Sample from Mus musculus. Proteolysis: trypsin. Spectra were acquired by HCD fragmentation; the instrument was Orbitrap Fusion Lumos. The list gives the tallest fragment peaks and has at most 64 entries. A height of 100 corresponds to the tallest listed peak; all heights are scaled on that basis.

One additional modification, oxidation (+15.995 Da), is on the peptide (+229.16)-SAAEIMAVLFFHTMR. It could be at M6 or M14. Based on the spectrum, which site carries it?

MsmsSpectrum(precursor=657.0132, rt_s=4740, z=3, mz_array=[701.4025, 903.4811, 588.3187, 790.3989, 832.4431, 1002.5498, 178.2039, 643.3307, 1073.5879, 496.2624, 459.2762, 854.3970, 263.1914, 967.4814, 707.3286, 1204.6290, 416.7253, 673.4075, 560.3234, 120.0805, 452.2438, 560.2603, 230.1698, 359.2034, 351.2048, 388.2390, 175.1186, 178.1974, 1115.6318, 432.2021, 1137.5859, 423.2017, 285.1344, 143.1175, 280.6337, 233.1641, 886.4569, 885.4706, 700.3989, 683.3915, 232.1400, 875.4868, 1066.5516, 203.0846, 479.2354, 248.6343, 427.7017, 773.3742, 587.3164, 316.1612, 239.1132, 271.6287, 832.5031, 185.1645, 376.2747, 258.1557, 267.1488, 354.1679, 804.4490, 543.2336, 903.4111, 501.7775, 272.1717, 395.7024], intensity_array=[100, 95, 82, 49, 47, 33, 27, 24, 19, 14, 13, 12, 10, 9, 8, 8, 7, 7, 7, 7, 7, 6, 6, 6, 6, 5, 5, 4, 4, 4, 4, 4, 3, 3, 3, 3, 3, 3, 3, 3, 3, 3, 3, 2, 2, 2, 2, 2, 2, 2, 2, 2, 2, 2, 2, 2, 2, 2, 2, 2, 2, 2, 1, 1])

The evidence from y6+ at 854.3970, b7+ at 903.4811 and b8+ at 1002.5498 fits M14 and not M6. Assigned site M14: (+229.16)-SAAEIMAVLFFHTM(+15.99)R.

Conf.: 0.99
Annotated peaks: y1+ at 175.12, y3+ at 423.20, y4+ at 560.26, y4++ at 280.63, y5+ at 707.33, y5++ at 354.17, y6+ at 854.40, y6++ at 427.70, y7+ at 967.48, y8+ at 1066.55, y9+ at 1137.59, b2+ at 388.24, b3+ at 459.28, b4+ at 588.32, b5+ at 701.40, b6+ at 832.44, b7+ at 903.48, b8+ at 1002.55, b9+ at 1115.63, y2-CH4SO+ at 258.16, y3-CH4SO+ at 359.20, y4-CH4SO+ at 496.26, y4-NH3+ at 543.23, y4-CH4SO++ at 248.63, y4-H2O++ at 271.63, y5-CH4SO+ at 643.33, y6-CH4SO+ at 790.40, y6-CH4SO++ at 395.70, y9-CH4SO+ at 1073.59, y10-CH4SO+ at 1204.63, b5-H2O+ at 683.39, b7-H2O+ at 885.47, a4+ at 560.32, a5+ at 673.41, a6+ at 804.45, a7+ at 875.49, internal-MA at 203.08, internal-HT at 239.11, internal-FH at 285.13, internal-FFH at 432.20, imm. F at 120.08, whole tag at 230.17